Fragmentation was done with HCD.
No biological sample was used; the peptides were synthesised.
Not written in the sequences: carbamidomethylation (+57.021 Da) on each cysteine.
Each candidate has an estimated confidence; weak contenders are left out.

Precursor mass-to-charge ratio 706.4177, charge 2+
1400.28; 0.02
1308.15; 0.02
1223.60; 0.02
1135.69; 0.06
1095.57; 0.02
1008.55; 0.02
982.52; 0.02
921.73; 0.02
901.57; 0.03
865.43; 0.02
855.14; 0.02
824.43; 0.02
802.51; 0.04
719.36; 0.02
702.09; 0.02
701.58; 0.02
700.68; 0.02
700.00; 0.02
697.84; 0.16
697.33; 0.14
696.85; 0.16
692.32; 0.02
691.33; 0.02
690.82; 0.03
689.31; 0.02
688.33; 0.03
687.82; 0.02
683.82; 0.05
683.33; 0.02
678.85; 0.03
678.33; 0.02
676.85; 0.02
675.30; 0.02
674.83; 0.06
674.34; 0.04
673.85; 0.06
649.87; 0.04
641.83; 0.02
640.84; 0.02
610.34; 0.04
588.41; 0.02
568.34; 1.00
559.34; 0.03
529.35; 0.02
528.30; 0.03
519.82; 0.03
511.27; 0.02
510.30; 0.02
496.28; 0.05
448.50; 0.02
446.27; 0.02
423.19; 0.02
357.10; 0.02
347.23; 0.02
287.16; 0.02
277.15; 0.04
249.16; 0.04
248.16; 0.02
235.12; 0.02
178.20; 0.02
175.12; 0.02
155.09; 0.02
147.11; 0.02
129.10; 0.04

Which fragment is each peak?
* 129.10 = y1-H2O
* 147.11 = y1
* 235.12 = internal PH
* 248.16 = y2
* 249.16 = a2
* 277.15 = b2
* 347.23 = y3
* 511.27 = b4
* 519.82 = y9++
* 559.34 = y10-H2O++
* 568.34 = y10++
* 588.41 = y5
* 610.34 = b5
* 649.87 = y11++
* 802.51 = y7
* 824.43 = b7
* 901.57 = y8
* 1135.69 = y10

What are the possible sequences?
LYPHVVDLKVTK
Chance of being right: 0.99

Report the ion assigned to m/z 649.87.
m/z 649.87 = y11++; the last 11 residues (YPHVVDLKVTK), charge 2+.